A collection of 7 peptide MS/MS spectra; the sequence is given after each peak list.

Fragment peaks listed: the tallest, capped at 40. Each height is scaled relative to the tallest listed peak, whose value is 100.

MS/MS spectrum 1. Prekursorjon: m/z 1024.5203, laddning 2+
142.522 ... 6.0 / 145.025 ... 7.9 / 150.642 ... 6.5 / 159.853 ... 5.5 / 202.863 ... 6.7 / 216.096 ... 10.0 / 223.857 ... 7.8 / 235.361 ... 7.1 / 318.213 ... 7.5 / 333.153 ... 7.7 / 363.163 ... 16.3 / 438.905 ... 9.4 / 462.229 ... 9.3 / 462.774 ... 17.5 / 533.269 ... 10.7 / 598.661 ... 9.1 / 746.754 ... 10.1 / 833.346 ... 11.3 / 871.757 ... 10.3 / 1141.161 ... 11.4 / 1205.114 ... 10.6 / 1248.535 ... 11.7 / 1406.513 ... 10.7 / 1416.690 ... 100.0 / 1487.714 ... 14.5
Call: SQFVVAPVSAASQLDASDQK, 0.90
Elemental formula: C88H142N24O32
Monoisotopic mass: 2047.0222 Da
Order not fixed by the main ion series: S1-Q2, P7-K20
Annotation:
mz,ion
216.096,b2
363.163,b3
462.229,b4
1416.690,y14
1487.714,y15

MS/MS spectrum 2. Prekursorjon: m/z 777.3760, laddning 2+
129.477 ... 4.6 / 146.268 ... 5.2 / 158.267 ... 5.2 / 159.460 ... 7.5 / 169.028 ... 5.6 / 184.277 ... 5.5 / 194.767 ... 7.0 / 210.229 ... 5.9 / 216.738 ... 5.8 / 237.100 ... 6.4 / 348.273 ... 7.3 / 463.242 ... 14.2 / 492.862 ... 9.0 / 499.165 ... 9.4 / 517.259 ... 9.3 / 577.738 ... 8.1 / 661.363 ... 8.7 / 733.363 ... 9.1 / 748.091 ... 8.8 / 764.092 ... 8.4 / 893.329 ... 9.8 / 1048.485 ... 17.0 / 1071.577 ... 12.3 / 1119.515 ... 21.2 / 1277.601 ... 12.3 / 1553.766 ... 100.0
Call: IYGTAWESEEQLK, 0.90
Elemental formula: C70H104N16O24
Monoisotopic mass: 1552.7409 Da
Order not fixed by the main ion series: I1-Y2, G3-T4, W6-E7, S8-K13
Annotation:
mz,ion
733.363,y6
1048.485,y8
1119.515,y9
1277.601,y11

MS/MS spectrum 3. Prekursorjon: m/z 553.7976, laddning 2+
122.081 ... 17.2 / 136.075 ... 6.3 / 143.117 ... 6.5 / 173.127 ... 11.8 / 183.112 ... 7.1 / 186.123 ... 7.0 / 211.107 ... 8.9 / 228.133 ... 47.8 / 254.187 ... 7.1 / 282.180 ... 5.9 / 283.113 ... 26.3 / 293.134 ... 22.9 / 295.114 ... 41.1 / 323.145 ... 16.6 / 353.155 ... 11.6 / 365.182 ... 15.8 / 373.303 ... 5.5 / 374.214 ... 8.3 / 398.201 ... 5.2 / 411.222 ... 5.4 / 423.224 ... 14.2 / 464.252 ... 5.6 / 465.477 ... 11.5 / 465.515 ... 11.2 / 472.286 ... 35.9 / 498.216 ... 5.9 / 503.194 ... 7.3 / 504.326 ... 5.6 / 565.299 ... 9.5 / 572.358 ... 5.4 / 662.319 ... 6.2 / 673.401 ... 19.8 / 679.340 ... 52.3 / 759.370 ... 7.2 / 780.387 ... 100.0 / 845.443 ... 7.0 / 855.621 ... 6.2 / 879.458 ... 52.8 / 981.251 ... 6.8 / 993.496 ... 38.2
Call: LNVTNTVMSK, 0.99
Elemental formula: C46H83N13O16S
Monoisotopic mass: 1105.5801 Da
Order not fixed by the main ion series: M8-K10
Annotation:
mz,ion
211.107,b2-NH3
228.133,b2
365.182,y3
411.222,b4-NH3
464.252,y4
565.299,y5
662.319,y6-NH3
679.340,y6
780.387,y7
879.458,y8
993.496,y9

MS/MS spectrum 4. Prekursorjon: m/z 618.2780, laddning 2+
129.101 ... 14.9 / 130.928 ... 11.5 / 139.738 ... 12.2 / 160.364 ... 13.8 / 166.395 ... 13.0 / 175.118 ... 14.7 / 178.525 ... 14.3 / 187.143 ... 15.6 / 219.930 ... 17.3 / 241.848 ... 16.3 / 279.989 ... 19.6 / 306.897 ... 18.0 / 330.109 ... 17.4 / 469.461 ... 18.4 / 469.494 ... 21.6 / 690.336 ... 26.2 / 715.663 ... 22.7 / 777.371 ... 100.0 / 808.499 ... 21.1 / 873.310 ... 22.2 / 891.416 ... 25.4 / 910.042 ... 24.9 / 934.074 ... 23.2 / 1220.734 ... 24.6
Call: GGETNSSGEEIR, 0.90
Elemental formula: C47H78N16O23
Monoisotopic mass: 1234.5426 Da
Order not fixed by the main ion series: G1-T4, S7-I11
Annotation:
mz,ion
175.118,y1
690.336,y6
777.371,y7
891.416,y8

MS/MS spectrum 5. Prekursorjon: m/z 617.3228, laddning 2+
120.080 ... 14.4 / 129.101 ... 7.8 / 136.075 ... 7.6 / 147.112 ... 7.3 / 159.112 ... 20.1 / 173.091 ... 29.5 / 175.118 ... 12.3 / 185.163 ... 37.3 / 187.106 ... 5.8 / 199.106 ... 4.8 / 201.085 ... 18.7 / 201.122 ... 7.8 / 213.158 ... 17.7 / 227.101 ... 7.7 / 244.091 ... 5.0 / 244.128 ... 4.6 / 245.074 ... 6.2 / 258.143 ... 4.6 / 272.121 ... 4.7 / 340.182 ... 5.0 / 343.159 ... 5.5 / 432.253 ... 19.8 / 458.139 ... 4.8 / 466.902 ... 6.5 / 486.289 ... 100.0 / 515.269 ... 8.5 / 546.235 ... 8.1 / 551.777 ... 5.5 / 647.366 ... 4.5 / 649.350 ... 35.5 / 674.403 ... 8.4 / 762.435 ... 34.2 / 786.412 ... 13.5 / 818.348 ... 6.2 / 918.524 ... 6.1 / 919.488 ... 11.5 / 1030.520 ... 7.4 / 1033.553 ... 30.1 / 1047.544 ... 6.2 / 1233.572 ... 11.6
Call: AEDGVLYPLEK, 0.99
Elemental formula: C56H88N12O19
Monoisotopic mass: 1232.6289 Da
Order not fixed by the main ion series: A1-E2, G4-V5, P8-E10
Annotation:
mz,ion
129.101,y1-H2O
136.075,Y immonium
147.112,y1
173.091,a2
185.163,internal VL-CO
201.085,b2
213.158,internal VL
245.074,internal ED
258.143,y2-H2O
272.121,internal DGV
340.182,internal PLE
486.289,y4
649.350,y5
762.435,y6
918.524,y8
1033.553,y9

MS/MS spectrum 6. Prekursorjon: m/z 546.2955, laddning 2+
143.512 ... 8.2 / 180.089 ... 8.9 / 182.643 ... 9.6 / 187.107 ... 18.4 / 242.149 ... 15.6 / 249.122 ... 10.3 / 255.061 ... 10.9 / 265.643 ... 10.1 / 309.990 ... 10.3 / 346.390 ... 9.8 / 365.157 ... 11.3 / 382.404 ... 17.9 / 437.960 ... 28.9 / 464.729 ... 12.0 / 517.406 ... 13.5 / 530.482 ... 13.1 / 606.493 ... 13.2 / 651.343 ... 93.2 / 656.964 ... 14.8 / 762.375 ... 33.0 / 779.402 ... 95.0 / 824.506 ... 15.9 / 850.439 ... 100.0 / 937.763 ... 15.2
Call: AGLAQSLFER, 0.90
Elemental formula: C48H78N14O15
Monoisotopic mass: 1090.5771 Da
Order not fixed by the main ion series: A1-L3, S6-R10
Annotation:
mz,ion
242.149,b3
651.343,y5
762.375,y6-NH3
779.402,y6
850.439,y7

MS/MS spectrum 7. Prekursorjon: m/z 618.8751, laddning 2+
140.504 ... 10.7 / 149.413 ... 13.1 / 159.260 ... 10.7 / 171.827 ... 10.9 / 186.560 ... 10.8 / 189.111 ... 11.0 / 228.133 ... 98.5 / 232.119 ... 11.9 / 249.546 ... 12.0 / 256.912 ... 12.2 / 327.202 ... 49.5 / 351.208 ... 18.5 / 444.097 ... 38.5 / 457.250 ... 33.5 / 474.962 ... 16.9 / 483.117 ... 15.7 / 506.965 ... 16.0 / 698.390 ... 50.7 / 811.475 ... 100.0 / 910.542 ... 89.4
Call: LNVVIQLPNAR, 0.99
Elemental formula: C55H97N17O15
Monoisotopic mass: 1235.7350 Da
Order not fixed by the main ion series: L1-N2, Q6-L7, P8-R11
Annotation:
mz,ion
228.133,b2
327.202,b3
457.250,y4
698.390,y6
811.475,y7
910.542,y8

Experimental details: In terms of species, the sample is from Arabidopsis thaliana. Digested with trypsin. The measurements were made on Q Exactive. Fragments with a clear isotope pattern were recalculated as singly charged ions.